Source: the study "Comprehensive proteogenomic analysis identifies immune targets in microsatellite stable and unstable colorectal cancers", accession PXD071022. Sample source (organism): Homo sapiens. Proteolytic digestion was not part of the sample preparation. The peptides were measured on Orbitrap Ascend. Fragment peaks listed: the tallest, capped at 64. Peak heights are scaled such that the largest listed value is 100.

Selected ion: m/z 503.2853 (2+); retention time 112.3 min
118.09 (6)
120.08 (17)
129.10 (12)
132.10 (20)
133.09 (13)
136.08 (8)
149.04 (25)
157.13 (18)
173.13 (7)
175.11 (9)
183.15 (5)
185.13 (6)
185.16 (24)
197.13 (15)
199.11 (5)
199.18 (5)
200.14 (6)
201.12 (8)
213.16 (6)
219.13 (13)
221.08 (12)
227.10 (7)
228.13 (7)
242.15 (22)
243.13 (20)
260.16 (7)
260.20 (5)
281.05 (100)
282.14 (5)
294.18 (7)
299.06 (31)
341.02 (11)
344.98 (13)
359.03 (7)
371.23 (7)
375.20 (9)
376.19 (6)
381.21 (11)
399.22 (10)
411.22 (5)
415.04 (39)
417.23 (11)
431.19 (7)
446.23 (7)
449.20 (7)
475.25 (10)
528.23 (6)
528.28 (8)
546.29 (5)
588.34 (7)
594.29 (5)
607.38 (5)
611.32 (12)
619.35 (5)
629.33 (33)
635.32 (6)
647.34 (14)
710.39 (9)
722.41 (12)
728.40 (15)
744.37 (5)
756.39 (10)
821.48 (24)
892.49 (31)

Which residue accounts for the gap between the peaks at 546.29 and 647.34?
It works out to 101.05, which fits threonine (T) (residue mass 101.05).

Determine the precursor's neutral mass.
Evaluating 2 × (m/z − 1.00728) gives 1004.556 Da.

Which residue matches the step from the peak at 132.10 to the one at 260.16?
Subtraction gives 128.06, which matches the residue mass of glutamine (Q) (128.06).

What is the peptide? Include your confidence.
SPLTFTVQL, 99%

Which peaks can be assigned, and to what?
132.10 is y1 +L | 260.16 is y2 +Q | 821.48 is y7 | 399.22 is b4 | 546.29 is b5 +F | 647.34 is b6 +T | 242.15 is y2-18 | 243.13 is y2-17 | 381.21 is b4-18 | 528.28 is b5-18 | 629.33 is b6-18 | 728.40 is b7-18 | 371.23 is a4 | 619.35 is a6 | 120.08 is imm(F)